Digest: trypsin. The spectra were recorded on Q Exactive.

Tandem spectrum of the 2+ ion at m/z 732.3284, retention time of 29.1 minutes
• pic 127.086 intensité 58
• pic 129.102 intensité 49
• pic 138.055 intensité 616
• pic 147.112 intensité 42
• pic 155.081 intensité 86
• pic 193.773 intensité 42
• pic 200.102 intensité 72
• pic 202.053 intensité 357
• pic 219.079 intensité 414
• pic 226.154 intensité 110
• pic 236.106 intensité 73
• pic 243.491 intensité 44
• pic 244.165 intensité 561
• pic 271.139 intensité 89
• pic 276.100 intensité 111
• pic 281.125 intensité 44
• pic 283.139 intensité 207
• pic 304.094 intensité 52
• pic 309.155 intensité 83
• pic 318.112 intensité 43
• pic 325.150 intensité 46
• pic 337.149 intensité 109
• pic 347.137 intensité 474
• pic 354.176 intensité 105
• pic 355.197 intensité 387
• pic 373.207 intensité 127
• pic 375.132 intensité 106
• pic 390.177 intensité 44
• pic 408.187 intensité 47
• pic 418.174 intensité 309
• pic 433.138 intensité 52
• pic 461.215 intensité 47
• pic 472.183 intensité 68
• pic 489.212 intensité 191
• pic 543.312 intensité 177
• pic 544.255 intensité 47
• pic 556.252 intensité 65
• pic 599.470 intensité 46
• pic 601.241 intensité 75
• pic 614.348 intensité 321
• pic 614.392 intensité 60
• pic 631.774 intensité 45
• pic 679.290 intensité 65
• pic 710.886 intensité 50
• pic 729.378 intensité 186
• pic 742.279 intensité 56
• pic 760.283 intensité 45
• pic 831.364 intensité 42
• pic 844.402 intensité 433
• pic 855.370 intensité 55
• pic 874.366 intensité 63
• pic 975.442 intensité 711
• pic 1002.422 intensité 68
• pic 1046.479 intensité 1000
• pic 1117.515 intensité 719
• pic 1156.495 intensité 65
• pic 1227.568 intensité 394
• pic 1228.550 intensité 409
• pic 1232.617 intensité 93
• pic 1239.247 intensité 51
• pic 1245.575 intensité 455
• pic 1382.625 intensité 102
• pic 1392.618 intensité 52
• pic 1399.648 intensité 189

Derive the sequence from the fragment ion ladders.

The neutral mass is 1462.642 Da for the 2+ precursor at m/z 732.3284.

y series, reading in from the C-terminus, initial value water plus a proton (19.018):
y1 147.112: +128.094 = K
y2 244.165: +97.053 = P
y3 373.207: +129.042 = E
y5 543.312: +170.105 = a gap that fits A + V, or G + L/I (order open)
y6 614.348: +71.036 = A
y7 729.378: +115.030 = D
y8 844.402: +115.024 = D
y9 975.442: +131.040 = M
y10 1046.479: +71.037 = A
y11 1117.515: +71.036 = A
y12 1245.575: +128.060 = Q
y13 1392.618: +147.043 = M(+15.99)
Spacing between the final y ion and MH+: 71.03 = A

b ladder (N-terminus first), start = proton (1.007):
b2 219.079: +218.072 = a gap that fits A + M(+15.99), or M + S (order open)
b3 347.137: +128.058 = Q
b4 418.174: +71.037 = A
b5 489.212: +71.038 = A

From these steps alone: AM(ox)QAAMDDA<170.105>EPK.

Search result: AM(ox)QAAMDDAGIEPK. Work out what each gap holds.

GI weighs 170.106, for the gap of 170.105.
Peptide mass: 1462.643 Da (calculated).

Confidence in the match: firm
Interpreted peaks: {"y10": 1046.479, "y11": 1117.515, "y9": 975.442, "y2": 244.165, "b3": 347.137, "y12": 1245.575, "y8": 844.402, "b2": 219.079, "y12-NH3": 1228.550, "y12-H2O": 1227.568, "y3-H2O": 355.197, "y6": 614.348, "b4": 418.174, "b3-CH4SO": 283.139, "b5": 489.212, "y7": 729.378, "y5": 543.312, "y3": 373.207, "internal-M(ox)Q": 276.100, "y2-H2O": 226.154, "b4-CH4SO": 354.176, "internal-QAA": 271.139, "b2-CH4SO": 155.081, "internal-QA": 200.102, "b5-NH3": 472.183, "b12-CH4SO": 1156.495, "b6-CH4SO": 556.252, "internal-AMDD": 433.138, "y13": 1392.618, "y1-H2O": 129.102, "a5": 461.215, "a4": 390.177, "internal-AMD": 318.112, "y1": 147.112}